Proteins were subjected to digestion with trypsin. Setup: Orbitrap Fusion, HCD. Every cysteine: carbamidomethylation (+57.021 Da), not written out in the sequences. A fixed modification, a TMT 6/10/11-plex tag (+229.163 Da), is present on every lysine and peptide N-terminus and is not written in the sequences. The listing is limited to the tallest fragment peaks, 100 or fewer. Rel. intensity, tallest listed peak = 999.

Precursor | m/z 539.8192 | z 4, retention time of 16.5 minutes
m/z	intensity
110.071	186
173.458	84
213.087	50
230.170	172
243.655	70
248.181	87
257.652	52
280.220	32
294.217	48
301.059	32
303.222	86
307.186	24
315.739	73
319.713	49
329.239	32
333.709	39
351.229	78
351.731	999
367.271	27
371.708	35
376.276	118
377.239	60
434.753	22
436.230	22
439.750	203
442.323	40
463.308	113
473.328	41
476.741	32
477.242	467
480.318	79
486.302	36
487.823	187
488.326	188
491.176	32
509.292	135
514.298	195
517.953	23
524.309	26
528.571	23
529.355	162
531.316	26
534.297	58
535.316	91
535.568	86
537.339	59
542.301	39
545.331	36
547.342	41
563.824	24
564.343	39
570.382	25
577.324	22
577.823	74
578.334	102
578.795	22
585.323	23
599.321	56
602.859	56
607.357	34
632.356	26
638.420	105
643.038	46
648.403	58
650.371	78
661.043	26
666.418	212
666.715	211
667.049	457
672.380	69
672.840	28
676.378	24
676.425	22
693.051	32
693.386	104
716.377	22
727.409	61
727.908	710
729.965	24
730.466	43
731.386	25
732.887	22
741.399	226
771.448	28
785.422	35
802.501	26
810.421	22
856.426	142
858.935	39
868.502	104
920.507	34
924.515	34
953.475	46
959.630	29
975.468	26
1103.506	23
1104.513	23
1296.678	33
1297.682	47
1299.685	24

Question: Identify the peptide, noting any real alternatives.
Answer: {"KN(deam)SYMNPEKK": 0.99}

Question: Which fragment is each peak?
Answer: 376.276: y1 | 367.271: y2^2+ | 959.630: y4 | 480.318: y4^2+ | 537.339: y5^2+ | 602.859: y6^2+ | 727.908: y8^2+ | 785.422: y9^2+ | 294.217: b1^2+ | 351.731: b2^2+ | 542.301: b5^2+ | 599.321: b6^2+ | 535.316: precursor-H2O^4+ | 535.568: precursor-NH3^4+ | 230.170: tag ion

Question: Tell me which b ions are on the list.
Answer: b1, b2, b5 and b6.

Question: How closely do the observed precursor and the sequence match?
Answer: Calculation gives m/z 539.8193, hence an error of -0.3 ppm.

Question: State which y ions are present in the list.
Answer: y1, y2, y4, y5, y6, y8 and y9.

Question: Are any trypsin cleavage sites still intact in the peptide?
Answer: After K1 and K9; 2 in total.